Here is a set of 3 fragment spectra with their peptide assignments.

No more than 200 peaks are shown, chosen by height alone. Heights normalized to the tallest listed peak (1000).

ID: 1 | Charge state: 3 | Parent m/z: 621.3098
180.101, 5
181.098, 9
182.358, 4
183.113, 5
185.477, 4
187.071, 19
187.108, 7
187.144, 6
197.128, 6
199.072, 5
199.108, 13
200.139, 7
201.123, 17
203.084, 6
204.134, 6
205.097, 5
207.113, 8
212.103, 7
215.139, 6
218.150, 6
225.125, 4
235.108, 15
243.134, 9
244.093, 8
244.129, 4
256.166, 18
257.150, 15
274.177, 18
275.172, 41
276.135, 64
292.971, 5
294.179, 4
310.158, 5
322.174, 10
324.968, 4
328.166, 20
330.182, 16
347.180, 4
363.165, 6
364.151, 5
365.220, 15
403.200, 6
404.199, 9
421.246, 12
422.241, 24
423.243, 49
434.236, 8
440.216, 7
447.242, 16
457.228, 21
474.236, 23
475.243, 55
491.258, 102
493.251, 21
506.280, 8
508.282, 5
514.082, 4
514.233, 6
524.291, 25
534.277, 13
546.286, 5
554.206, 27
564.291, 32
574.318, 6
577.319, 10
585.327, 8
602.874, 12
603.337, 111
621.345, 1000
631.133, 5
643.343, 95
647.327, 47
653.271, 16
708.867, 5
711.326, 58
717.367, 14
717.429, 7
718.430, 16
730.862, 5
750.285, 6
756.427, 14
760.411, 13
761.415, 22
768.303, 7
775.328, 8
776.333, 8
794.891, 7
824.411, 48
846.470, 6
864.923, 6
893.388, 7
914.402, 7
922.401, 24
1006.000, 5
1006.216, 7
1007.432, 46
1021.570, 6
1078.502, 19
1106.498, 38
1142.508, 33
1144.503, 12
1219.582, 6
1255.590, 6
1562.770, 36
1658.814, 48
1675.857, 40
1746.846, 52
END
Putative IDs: {"GEIEEAIENVLPNVEGK, carrying a sodium ion in place of a proton (+21.982 Da) at an undetermined site": "high"}
Precursor neutral mass: 1860.908 Da
Assignments:
643.343 → y6
1007.432 → b9
1675.857 → y15
1106.498 → b10
1562.770 → y14
1078.502 → a10
187.071 → b2
717.367 → y13²⁺
756.427 → y7
322.174 → y6²⁺
187.108 → y2-NH3
440.216 → int(PNVE)
893.388 → b8
1219.582 → b11
204.134 → y2
546.286 → y5

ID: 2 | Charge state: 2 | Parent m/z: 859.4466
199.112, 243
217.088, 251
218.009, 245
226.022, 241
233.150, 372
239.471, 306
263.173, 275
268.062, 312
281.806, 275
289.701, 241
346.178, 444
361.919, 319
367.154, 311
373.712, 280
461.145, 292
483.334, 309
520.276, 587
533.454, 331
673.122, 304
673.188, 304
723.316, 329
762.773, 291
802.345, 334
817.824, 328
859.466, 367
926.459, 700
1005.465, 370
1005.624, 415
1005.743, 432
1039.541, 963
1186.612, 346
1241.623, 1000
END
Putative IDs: {"QPGSTIVAGDIMAIMTL": "high"}
Monoisotopic mass: 1716.8790 Da; Intensity explained: 29%; Precursor neutral mass: 1716.879 Da; Specificity: one end was not made by the enzyme
Assignments:
1241.623 → b13
1039.541 → b11
926.459 → b10
346.178 → y3-H2O
233.150 → y2

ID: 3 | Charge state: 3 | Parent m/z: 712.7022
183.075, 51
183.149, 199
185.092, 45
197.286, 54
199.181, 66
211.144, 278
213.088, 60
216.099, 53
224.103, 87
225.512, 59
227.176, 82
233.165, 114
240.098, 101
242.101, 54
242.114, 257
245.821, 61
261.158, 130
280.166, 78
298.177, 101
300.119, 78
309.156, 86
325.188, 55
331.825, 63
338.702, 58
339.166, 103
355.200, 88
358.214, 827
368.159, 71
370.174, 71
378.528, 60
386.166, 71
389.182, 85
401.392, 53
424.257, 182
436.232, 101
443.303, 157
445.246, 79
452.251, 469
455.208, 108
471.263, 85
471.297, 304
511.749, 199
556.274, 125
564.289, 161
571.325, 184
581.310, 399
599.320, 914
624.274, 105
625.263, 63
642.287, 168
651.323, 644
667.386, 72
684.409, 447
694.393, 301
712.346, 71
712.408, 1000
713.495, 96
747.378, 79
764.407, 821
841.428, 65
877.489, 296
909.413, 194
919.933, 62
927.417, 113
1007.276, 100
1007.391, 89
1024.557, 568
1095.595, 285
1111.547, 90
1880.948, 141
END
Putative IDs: {"QQQEQPSTLAFILSQFNR as its M+1 isotope": "very high"}
Monoisotopic mass: 2134.0807 Da; Intensity explained: 30%; Precursor neutral mass: 2135.085 Da (M+1 peak)
Assignments:
764.407 → y6
651.323 → y5
1024.557 → y8
877.489 → y7
1095.595 → y9
909.413 → b8-H2O
642.287 → b5
564.289 → y4
927.417 → b8
624.274 → b5-H2O
436.232 → y3
240.098 → b2-NH3
1111.547 → b10
747.378 → y6-NH3
386.166 → int(QQE)
368.159 → b3-NH3
625.263 → b5-NH3

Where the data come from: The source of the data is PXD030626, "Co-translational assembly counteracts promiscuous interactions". The sample was sourced from Saccharomyces cerevisiae. Protease for the digest: trypsin. Instrument used: Orbitrap Fusion Lumos. Peaks come from MaxQuant's processed lists, in which most multiply charged fragments are given as 1+.